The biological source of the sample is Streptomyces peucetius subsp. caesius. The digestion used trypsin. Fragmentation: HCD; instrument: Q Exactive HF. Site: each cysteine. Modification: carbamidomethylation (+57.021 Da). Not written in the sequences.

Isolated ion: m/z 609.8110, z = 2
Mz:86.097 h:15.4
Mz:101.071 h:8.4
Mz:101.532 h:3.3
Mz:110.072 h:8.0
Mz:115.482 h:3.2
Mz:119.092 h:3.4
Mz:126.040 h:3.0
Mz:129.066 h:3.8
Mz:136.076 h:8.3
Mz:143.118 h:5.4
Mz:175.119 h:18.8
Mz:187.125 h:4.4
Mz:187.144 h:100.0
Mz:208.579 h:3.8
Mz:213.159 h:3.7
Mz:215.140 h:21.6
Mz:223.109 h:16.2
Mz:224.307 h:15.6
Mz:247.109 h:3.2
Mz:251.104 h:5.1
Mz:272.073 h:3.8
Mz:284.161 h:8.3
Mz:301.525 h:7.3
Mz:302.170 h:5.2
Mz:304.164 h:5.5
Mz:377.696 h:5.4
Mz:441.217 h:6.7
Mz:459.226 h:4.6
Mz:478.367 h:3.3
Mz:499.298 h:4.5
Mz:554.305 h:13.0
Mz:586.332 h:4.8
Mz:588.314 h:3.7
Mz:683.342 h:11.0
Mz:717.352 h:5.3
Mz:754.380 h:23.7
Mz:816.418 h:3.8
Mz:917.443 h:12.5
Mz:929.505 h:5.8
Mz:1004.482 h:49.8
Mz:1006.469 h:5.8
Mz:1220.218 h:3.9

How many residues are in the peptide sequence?
Residues: 10.

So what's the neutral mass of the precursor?
1217.607 Da. Working: subtract the proton mass 1.00728 from the m/z, then multiply by 2.

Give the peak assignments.
86.097 -> imm. L/I, 110.072 -> imm. H, 136.076 -> imm. Y, 175.119 -> y1, 187.144 -> a2, 215.140 -> b2, 223.109 -> int SY-CO, 251.104 -> int SY, 284.161 -> b3-H2O, 302.170 -> b3, 304.164 -> y2, 377.696 -> y6^2, 441.217 -> y3, 459.226 -> y7^2, 554.305 -> y4, 683.342 -> y5, 754.380 -> y6, 917.443 -> y7, 1004.482 -> y8

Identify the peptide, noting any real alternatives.
1) TLSYAELHER	99%

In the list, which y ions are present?
y1, y2, y3, y4, y5, y6, y7 and y8.

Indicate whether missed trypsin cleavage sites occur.
Missed sites: 0.

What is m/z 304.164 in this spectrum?
m/z 304.164 = y2; the last 2 residues (ER), charge 1+.

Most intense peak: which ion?
For m/z 187.144, the assignment is a2: the first 2 residues (TL), charge 1+, minus CO.